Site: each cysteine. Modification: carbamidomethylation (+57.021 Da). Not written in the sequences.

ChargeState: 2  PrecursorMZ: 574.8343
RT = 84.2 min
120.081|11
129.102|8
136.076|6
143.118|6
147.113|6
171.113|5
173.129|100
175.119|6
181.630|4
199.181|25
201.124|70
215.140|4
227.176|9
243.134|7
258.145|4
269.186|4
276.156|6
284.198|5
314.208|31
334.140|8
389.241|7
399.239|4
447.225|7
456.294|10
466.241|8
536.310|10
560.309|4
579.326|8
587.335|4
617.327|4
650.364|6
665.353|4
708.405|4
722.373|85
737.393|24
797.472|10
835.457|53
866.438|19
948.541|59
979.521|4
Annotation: 147.113: y1; 276.156: y2; 389.241: y3; 536.310: y4; 665.353: y5; 722.373: y6; 835.457: y7; 948.541: y8; 201.124: b2; 314.208: b3; 129.102: y1-H2O; 258.145: y2-H2O; 173.129: a2; 143.118: internal-IG-CO; 171.113: internal-IG; 199.181: internal-IL-CO; 215.140: internal-LE-CO; 227.176: internal-IL; 243.134: internal-LE; 284.198: internal-LIG; 334.140: internal-GEF; 447.225: internal-IGEF; 120.081: imm. F
Proposed sequence: SILIGEFLEK, firm
PTMs: none | Precursor error: +4.5 ppm | Bond coverage: 8 of 9 | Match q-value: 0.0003 | Precursor neutral mass: 1147.654 Da | Order not fixed by the main ion series: S1-I2

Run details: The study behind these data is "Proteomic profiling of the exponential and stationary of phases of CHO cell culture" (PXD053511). The biological material was derived from Cricetulus griseus. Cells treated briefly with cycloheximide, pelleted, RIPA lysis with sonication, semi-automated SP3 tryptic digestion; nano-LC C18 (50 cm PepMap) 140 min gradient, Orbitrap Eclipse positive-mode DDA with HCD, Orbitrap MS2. Digestion protease: trypsin. Instrument: Orbitrap Eclipse; fragmentation: HCD.